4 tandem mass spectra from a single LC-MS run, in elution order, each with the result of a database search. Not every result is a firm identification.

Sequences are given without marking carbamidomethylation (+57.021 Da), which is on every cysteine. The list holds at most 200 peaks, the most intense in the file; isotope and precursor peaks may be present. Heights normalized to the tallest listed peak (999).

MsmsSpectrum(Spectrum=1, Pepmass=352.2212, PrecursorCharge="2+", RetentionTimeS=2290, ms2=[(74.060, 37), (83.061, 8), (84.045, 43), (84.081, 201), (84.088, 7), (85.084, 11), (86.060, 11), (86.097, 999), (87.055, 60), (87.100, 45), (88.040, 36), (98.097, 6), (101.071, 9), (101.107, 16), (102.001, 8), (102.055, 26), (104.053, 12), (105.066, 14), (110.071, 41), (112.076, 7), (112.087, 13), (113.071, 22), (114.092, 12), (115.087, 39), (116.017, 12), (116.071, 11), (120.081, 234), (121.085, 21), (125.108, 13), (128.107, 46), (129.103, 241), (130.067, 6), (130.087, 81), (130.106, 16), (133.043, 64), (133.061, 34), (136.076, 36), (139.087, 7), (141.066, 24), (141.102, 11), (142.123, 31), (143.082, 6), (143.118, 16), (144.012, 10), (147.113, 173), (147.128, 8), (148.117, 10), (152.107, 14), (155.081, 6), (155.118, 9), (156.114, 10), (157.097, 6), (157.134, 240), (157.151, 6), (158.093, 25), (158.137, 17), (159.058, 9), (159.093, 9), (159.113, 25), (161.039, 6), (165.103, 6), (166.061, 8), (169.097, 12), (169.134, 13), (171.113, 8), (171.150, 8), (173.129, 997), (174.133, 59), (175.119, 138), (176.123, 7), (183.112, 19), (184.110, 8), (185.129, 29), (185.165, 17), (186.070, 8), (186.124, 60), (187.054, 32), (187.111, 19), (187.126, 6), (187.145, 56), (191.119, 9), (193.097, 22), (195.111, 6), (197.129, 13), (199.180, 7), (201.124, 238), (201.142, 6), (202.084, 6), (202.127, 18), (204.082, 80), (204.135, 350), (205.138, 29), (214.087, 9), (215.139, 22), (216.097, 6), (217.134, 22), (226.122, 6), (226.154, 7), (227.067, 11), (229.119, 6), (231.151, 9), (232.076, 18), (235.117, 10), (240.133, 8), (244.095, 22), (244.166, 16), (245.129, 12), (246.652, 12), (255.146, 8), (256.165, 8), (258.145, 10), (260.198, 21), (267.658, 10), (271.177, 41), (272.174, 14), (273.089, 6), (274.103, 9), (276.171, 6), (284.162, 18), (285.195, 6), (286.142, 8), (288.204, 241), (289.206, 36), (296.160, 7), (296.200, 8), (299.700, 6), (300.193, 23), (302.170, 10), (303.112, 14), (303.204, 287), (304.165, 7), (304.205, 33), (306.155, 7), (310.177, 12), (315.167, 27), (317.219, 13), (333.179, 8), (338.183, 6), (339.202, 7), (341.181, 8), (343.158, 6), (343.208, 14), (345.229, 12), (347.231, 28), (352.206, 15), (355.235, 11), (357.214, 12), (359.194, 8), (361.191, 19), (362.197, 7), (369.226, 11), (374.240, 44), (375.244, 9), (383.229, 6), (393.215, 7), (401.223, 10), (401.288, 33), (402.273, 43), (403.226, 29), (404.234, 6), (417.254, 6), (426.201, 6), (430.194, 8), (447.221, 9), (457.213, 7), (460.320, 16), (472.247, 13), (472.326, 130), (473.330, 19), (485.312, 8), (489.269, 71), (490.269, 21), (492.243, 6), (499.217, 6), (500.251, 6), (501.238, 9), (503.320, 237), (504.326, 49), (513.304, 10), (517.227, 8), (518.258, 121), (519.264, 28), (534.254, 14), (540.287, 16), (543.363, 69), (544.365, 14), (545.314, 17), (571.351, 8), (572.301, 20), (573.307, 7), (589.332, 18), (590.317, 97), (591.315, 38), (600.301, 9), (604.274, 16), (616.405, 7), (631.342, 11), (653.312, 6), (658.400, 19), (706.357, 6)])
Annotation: 147.113 = y1 | 204.135 = y2 | 303.204 = y3 | 402.273 = y4 | 503.320 = y5 | 616.405 = y6 | 201.124 = b2 | 302.170 = b3 | 129.103 = y1-H2O | 130.087 = y1-NH3 | 186.124 = y2-H2O | 187.111 = y2-NH3 | 285.195 = y3-H2O | 485.312 = y5-H2O | 299.700 = y6-H2O²⁺ | 300.193 = y6-NH3²⁺ | 183.112 = b2-H2O | 284.162 = b3-H2O | 383.229 = b4-H2O | 173.129 = a2 | 157.097 = VG internal | 187.145 = IT-CO internal | 197.129 = IT-H2O internal | 215.139 = IT internal | 256.165 = VVG internal | 357.214 = TVVG internal | 74.060 = T immonium | 84.081 = K-NH3 immonium | 86.097 = L/I immonium | 101.107 = K immonium | 85.084 = K-NH3 immonium+i | 87.100 = L/I immonium+i | 130.106 = y1-H2O+i | 148.117 = y1+i | 174.133 = a2+i | 187.126 = y2-H2O+i | 202.127 = b2+i | 205.138 = y2+i | 304.205 = y3+i | 504.326 = y5+i
Call: SITVVGK
Conf.: 0.80
Runners-up: anything else 0.20

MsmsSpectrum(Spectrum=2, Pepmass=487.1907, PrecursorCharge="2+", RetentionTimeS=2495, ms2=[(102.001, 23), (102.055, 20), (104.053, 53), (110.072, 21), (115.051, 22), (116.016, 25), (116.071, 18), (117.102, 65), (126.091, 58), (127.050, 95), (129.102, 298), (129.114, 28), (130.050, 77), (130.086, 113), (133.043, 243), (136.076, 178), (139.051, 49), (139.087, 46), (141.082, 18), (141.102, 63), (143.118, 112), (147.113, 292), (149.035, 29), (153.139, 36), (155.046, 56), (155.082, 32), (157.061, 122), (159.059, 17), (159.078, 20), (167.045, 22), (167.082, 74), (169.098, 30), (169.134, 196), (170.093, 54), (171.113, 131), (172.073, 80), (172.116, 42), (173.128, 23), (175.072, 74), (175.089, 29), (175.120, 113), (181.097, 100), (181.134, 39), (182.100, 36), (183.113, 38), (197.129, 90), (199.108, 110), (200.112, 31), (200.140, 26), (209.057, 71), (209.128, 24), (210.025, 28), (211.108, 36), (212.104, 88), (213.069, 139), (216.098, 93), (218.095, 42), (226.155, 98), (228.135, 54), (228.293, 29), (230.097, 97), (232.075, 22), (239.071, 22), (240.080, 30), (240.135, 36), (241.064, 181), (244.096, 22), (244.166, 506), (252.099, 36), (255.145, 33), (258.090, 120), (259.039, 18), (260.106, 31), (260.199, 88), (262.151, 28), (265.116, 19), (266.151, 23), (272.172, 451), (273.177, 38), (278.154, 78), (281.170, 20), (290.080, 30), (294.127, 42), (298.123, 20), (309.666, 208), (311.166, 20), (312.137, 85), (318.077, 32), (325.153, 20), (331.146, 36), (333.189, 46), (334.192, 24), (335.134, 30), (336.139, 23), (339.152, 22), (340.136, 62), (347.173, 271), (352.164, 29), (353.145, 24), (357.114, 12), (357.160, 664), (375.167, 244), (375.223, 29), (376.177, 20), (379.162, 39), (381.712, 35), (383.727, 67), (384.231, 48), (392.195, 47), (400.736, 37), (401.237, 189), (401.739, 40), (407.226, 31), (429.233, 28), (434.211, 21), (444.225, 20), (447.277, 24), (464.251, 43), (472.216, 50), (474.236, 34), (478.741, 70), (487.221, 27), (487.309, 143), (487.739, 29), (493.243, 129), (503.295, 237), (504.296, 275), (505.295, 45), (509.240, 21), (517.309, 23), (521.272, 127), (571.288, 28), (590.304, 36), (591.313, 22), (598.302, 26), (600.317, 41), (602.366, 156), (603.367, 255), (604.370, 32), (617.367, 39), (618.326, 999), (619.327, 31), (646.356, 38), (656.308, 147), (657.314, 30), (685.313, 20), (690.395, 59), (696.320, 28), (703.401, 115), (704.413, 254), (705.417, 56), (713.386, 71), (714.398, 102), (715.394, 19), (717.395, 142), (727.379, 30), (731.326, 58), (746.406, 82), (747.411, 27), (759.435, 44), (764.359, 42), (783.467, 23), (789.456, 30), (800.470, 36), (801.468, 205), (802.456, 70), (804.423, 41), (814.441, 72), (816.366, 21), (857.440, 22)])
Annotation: no assignments
Call: unidentified

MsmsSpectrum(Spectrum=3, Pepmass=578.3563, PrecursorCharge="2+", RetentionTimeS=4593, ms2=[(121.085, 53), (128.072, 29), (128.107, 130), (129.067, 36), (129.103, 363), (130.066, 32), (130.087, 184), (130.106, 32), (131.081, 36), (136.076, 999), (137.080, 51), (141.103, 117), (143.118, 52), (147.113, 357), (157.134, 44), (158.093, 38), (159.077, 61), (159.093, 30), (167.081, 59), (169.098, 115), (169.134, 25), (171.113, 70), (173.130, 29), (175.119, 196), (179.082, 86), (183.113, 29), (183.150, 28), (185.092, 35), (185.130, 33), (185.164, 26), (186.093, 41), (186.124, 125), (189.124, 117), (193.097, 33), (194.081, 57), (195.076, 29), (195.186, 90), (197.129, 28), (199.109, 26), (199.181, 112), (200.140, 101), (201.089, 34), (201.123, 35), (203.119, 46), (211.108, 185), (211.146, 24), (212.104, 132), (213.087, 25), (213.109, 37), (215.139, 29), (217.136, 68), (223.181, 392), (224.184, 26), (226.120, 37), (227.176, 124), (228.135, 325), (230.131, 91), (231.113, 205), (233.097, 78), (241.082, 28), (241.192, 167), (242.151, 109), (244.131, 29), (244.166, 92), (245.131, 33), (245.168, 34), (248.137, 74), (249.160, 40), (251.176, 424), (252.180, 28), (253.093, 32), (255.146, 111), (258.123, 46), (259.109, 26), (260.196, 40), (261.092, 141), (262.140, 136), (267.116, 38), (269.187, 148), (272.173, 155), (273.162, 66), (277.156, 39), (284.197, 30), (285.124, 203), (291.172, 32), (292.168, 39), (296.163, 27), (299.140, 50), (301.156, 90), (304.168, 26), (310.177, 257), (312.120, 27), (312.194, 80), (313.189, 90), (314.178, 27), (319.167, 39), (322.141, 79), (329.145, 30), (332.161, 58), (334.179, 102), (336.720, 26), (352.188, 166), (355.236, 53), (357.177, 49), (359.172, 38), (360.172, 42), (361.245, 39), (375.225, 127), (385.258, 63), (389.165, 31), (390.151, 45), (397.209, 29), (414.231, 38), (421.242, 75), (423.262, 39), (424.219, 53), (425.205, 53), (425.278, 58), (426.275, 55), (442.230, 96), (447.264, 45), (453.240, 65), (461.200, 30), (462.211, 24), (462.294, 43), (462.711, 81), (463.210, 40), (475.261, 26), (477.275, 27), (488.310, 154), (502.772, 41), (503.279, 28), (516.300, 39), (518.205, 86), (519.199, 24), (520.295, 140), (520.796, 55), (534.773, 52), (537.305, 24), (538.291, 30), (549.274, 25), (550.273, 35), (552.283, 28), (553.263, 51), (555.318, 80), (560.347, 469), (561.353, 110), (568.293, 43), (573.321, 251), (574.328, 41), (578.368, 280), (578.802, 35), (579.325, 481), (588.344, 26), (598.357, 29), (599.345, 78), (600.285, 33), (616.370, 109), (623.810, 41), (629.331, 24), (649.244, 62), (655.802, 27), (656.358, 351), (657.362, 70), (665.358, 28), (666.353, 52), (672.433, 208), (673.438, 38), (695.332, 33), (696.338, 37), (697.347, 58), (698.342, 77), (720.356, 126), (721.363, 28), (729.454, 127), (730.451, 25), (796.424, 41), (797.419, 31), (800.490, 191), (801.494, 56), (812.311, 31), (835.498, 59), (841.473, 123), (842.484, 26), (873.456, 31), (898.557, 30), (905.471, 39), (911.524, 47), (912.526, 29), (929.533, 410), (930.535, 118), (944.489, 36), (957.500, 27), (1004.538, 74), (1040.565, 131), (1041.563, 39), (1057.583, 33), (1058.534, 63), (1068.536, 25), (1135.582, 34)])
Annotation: no assignments
Call: no peptide assigned
Part of the spectrum fits: VQEALQLLDK, 2+, precursor 578.83. Ions: 147.113 = y1 | 228.135 = b2 | 262.140 = y2 | 357.177 = b3 | 375.225 = y3 | 488.310 = y4 | 616.370 = y5 | 729.454 = y6 | 800.490 = y7 | 929.533 = y8 | 1057.583 = y9

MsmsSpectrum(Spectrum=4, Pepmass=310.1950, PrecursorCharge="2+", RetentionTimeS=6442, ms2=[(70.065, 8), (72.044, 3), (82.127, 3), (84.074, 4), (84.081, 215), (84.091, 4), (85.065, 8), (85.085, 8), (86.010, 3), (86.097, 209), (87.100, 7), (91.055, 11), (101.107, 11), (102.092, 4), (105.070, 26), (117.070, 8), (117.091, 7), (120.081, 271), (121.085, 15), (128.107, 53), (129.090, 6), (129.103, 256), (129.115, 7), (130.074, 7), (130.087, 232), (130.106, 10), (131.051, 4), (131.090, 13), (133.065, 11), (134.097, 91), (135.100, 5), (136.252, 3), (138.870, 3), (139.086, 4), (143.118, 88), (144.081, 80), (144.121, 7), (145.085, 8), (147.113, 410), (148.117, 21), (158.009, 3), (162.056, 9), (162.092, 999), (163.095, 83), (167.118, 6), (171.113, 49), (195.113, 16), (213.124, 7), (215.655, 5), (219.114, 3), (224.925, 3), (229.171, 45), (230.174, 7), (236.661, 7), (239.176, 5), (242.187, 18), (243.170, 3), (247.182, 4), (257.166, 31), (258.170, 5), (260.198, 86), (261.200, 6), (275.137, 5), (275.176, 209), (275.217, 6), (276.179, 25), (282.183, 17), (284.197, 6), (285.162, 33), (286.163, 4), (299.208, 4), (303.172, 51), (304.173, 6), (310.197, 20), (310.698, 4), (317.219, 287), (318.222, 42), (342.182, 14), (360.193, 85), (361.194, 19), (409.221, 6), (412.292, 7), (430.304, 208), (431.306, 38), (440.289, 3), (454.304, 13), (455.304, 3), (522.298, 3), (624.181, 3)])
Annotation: no assignments
Call: not identified

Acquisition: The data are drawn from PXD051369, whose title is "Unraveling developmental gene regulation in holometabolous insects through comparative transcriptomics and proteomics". The biological source of the sample is Bombyx mori. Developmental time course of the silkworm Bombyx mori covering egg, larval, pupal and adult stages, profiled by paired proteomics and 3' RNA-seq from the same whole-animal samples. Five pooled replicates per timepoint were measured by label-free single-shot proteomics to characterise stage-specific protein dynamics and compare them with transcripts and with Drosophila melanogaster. Conditions of this sample: material: whole animal; time: pupa, day 3 post-pupation; stage: pupa. Proteins were cut into peptides with trypsin. Tandem mass spectra were obtained on Orbitrap Exploris 480 by means of HCD fragmentation.